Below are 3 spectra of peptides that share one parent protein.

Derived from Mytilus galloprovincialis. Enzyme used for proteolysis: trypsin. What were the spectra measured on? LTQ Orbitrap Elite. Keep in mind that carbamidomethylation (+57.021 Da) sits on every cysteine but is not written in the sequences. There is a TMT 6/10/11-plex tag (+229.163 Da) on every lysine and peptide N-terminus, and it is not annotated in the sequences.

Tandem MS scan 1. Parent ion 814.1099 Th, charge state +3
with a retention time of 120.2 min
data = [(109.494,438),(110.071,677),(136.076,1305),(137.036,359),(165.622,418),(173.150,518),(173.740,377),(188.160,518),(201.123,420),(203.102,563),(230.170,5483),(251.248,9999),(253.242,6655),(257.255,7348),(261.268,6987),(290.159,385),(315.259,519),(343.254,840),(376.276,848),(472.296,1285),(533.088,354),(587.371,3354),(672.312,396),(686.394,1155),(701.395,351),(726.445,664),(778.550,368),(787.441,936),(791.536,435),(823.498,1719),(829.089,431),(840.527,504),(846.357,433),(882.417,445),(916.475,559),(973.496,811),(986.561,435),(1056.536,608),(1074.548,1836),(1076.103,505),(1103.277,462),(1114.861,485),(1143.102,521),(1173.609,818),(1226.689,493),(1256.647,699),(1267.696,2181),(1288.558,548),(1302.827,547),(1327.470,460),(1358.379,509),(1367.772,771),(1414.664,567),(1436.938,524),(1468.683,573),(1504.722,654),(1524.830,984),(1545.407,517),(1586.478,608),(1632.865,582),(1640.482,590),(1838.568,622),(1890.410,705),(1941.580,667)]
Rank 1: LEVDTEGTVTYYPRPNK (prob. 99%)
Labelled peaks: {"y1": 376.276, "y3": 587.371, "y5": 840.527, "y8": 1267.696, "y11": 1524.830, "b1": 343.254, "b2": 472.296, "b4": 686.394, "b5": 787.441, "b6": 916.475, "b7": 973.496, "b8": 1074.548, "b9": 1173.609, "y4-NH3": 726.445, "y5-NH3": 823.498, "y6-NH3": 986.561, "b8-H2O": 1056.536, "b10-H2O": 1256.647, "a1": 315.259, "imm Y": 136.076, "cleaved tag": 230.170}

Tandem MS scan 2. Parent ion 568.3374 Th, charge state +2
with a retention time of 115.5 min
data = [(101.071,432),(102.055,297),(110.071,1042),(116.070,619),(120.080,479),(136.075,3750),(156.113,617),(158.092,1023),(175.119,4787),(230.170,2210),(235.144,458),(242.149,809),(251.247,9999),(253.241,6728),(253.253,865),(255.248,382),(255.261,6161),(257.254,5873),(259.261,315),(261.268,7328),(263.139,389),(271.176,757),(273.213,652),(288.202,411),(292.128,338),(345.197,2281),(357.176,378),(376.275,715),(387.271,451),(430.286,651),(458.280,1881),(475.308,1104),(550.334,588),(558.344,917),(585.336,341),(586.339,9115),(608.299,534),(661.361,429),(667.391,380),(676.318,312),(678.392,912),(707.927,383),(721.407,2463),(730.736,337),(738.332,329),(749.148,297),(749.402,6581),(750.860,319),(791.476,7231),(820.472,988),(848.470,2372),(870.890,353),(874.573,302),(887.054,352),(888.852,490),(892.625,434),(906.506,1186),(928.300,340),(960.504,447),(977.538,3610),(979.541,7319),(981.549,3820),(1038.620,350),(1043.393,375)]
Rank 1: DLQYVLR (prob. 99%)
Labelled peaks: {"y1": 175.119, "y2": 288.202, "y3": 387.271, "y4": 550.334, "y5": 678.392, "y6": 791.476, "b1": 345.197, "b2": 458.280, "b3": 586.339, "b4": 749.402, "b5": 848.470, "y1-NH3": 158.092, "y2-NH3": 271.176, "y5-NH3": 661.361, "a2": 430.286, "a3": 558.344, "a4": 721.407, "a5": 820.472, "imm Q": 101.071, "imm Y": 136.075, "cleaved tag": 230.170}

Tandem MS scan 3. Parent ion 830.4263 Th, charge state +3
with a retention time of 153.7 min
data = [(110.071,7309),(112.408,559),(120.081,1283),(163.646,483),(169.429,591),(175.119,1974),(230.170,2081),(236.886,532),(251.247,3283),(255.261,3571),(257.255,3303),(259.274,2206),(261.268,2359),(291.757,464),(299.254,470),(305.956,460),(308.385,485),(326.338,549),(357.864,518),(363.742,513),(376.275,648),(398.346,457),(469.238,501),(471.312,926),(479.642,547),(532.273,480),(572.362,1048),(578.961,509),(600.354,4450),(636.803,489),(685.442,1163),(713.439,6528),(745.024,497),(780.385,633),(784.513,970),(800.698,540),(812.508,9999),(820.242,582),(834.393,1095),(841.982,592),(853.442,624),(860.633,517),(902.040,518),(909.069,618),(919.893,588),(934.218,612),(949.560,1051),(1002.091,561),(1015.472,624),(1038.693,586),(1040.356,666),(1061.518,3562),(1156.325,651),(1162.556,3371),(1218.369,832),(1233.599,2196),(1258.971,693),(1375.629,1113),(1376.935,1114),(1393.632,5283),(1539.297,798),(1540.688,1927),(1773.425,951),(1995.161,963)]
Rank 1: LQELVHFCATGGLSQSEIDR (prob. 99%)
Labelled peaks: {"y1": 175.119, "y4": 532.273, "y7": 834.393, "y10": 1061.518, "y11": 1162.556, "y12": 1233.599, "y13": 1393.632, "y14": 1540.688, "b2": 471.312, "b3": 600.354, "b4": 713.439, "b5": 812.508, "b6": 949.560, "y13-H2O": 1375.629, "a3": 572.362, "a4": 685.442, "a5": 784.513, "imm H": 110.071, "imm F": 120.081, "cleaved tag": 230.170}

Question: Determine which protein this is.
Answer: Sperm-associated antigen 17 (MGAL_10B059837, A0A8B6EU46).